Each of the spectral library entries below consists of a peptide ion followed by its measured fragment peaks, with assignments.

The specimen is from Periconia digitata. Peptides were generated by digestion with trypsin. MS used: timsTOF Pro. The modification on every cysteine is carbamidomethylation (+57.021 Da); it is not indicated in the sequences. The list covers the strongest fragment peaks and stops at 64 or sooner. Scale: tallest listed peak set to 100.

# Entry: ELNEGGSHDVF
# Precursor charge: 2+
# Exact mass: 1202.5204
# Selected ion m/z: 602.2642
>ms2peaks
1202.432=100.0
1184.420=76.7
718.308=73.6 (y7)
961.393=68.8 (y9)
847.349=40.4 (y8)
1206.438=38.0
1020.429=26.4 (b10-H2O)
1187.474=25.2
553.231=21.0
673.394=20.3
939.375=19.8 (b9)
796.316=19.7
1038.441=18.2 (b10)
584.199=17.6
339.160=16.3 (b3-H2O)
957.382=14.8
971.408=14.0
661.284=11.8 (y6)
921.365=11.2 (b9-H2O)
1204.475=10.0
1015.398=9.6
909.392=9.6
451.181=8.8
1172.424=8.5
687.337=7.9
904.330=7.5
488.179=7.3
468.207=7.0 (b4-H2O)
558.720=6.5
525.228=6.5 (b5-H2O)
578.712=6.5
397.152=6.1
1165.460=6.1
1003.403=6.0
1074.474=6.0 (y10)
517.235=5.8 (y4)
911.391=5.7
944.358=5.6 (y9-NH3)
992.418=5.6
1061.078=5.5
700.302=5.4 (y7-H2O)
922.356=5.3 (b9-NH3)
779.299=5.3
463.687=5.3
543.291=5.1
663.292=5.1
682.273=4.9
560.302=4.8
481.207=4.5
1086.455=4.4
454.161=4.4
830.317=4.2
924.367=4.1
513.104=4.0
411.172=4.0
768.323=3.9
511.202=3.9 (b10-NH3 2+)
439.237=3.8
985.401=3.8
351.168=3.7
215.138=3.7 (a2)
655.286=3.7
697.251=3.6
776.473=3.5
Match confidence: confident, 99%

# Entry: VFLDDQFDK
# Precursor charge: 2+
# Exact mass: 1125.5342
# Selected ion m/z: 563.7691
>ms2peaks
880.397=100.0 (y7)
1027.464=39.9 (y8)
767.313=33.5 (y6)
1126.490=31.7
652.291=11.0 (y5)
588.282=9.2
600.307=8.0
773.453=7.9
735.352=5.7
883.557=4.5
554.739=4.5
674.382=4.5
901.512=3.9
412.214=3.7
658.264=3.6
641.306=3.6
1020.447=3.6
867.410=3.5
554.239=3.5
433.206=3.4
590.283=3.4 (b5)
715.338=3.3
520.233=3.3 (y4-NH3)
864.425=3.3
446.273=3.3
531.254=3.2
393.139=3.2
672.444=3.2
884.443=3.1
247.143=3.0 (b2)
971.468=3.0
688.308=2.5
435.693=2.4
619.263=2.4
753.393=2.4
835.188=2.2
997.442=2.2
426.302=2.1
537.263=2.1 (y4)
539.244=2.0
700.386=1.9
734.301=1.9
771.353=1.9
663.310=1.9
862.396=1.8 (y7-H2O)
717.271=1.8
698.872=1.8
451.224=1.8
923.448=1.7
263.097=1.7
427.191=1.7
368.179=1.7
975.489=1.6
784.499=1.6
811.412=1.6
787.423=1.6
554.592=1.6
237.129=1.6
295.118=1.6
778.851=1.5
780.320=1.5
927.423=1.5
780.423=1.5
298.167=1.5
Match confidence: confident, 99%

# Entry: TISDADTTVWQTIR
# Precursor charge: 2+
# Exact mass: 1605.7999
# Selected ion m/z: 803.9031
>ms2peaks
1606.798=100.0 (precursor)
1392.666=84.6 (y12)
703.384=62.8 (y5)
903.498=51.1 (y7)
1119.574=45.5 (y9)
1588.783=38.2
1004.545=32.8 (y8)
1190.617=18.4 (y10)
517.303=16.8 (y4)
886.414=16.2 (b9-H2O)
1305.637=11.5 (y11)
603.261=11.0 (b6)
1604.840=10.9
674.283=10.8
806.413=9.8
868.399=9.6
1570.785=9.1
787.344=9.1 (b8-H2O)
1374.621=8.9
573.208=8.7
690.287=7.9
1505.719=7.5
389.246=7.2 (y3)
417.194=6.9 (b4)
672.275=6.6
1090.506=5.9 (b10)
389.123=5.6
1206.551=5.6
769.335=5.5
705.304=4.9
497.278=4.8
793.892=4.5
759.358=4.3
686.301=4.3 (b7-H2O)
876.392=4.2
399.200=4.0
1058.490=4.0
488.237=4.0 (b5)
490.171=3.9
697.337=3.9
460.236=3.8 (a5)
555.196=3.7
872.407=3.4
650.279=3.3
1547.696=3.3
2242.107=3.2
740.369=3.2
1357.650=3.1
585.252=3.1 (b6-H2O)
1605.560=2.9
742.343=2.9
470.217=2.9 (b5-H2O)
905.417=2.7
1060.492=2.7
499.269=2.6
1004.423=2.5
986.531=2.5 (y8-H2O)
591.221=2.5
1200.546=2.5 (b11-H2O)
795.394=2.4 (precursor-NH3 2+)
995.559=2.4
302.164=2.4 (b3)
655.272=2.3
539.234=2.2
Match confidence: confident, 99%

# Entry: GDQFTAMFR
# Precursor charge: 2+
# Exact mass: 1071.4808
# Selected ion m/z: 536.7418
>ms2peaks
772.374=100.0 (y6)
625.309=88.6 (y5)
524.263=24.2 (y4)
883.413=19.0 (y7-NH3)
882.418=17.0 (y7-H2O)
453.226=13.5 (y3)
527.735=12.5 (precursor-H2O 2+)
754.351=11.0
900.436=9.1 (y7)
1071.465=7.6
448.178=6.2 (b4)
549.228=5.9 (b5)
660.381=4.8
607.297=3.5 (y5-H2O)
1454.594=3.4
413.157=3.3
1036.458=3.1
585.222=3.0
574.257=3.0
822.376=2.9
998.437=2.7 (y8-NH3)
486.193=2.6
420.169=2.6
773.336=2.5
404.159=2.5
885.472=2.5
510.220=2.2
301.109=2.2 (b3)
478.714=2.1
385.147=2.1
905.140=2.0
436.192=1.9
675.311=1.9
683.323=1.8
279.220=1.8
602.253=1.8 (b6-H2O)
557.165=1.8
504.708=1.7
692.260=1.7
655.769=1.7
857.410=1.7
508.237=1.7 (y8 2+)
514.192=1.6
515.626=1.6
322.190=1.6 (y2)
475.736=1.6
611.302=1.5
581.285=1.5
1540.827=1.5
852.356=1.4
516.228=1.4
239.062=1.4
432.713=1.3
733.300=1.3 (b7-H2O)
341.176=1.3
865.407=1.3
449.202=1.3
355.101=1.3
402.180=1.3
498.658=1.3
620.258=1.3 (b6)
766.353=1.3
496.222=1.3
305.160=1.2 (y2-NH3)
Match confidence: confident, 99%

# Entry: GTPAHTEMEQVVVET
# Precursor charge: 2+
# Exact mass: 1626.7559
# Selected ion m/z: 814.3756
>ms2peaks
1626.818=100.0
1609.743=32.2
1379.659=23.1 (b13)
1181.509=19.7 (b11)
1630.612=18.0
1281.594=17.8
1126.610=11.0
500.266=7.1
805.877=6.8 (precursor-NH3 2+)
640.797=6.1 (b12 2+)
1262.572=5.6 (b12-H2O)
563.820=5.3
755.345=5.2
1591.713=5.1
1082.450=4.7 (b10)
741.810=4.2
1066.544=3.9
681.316=3.9 (b13-H2O 2+)
741.376=3.9
1153.512=3.9
824.466=3.8
764.324=3.6
582.760=3.6 (b11-NH3 2+)
791.860=3.6
348.171=3.5 (y3)
711.322=3.3
1127.590=3.3
1280.591=3.2 (b12)
825.347=3.1 (b8)
804.859=3.1
938.503=2.9
691.322=2.8
626.806=2.7
740.381=2.4
447.242=2.3 (y4)
499.303=2.3
807.311=2.3
675.809=2.3
1163.521=2.2 (b11-H2O)
562.767=2.2
783.865=2.2
661.316=2.0
694.308=2.0 (b7)
954.383=2.0 (b9)
1237.623=2.0
715.367=2.0
762.288=2.0
597.810=1.9
796.862=1.9
574.250=1.9
723.730=1.8
747.334=1.8
532.717=1.7 (b10-H2O 2+)
690.982=1.7
667.827=1.7
654.340=1.6
1344.686=1.6
582.251=1.6 (b11-H2O 2+)
885.509=1.6
800.374=1.5
1062.524=1.5
798.790=1.5
1015.372=1.5
504.732=1.4
Match confidence: confident, 99%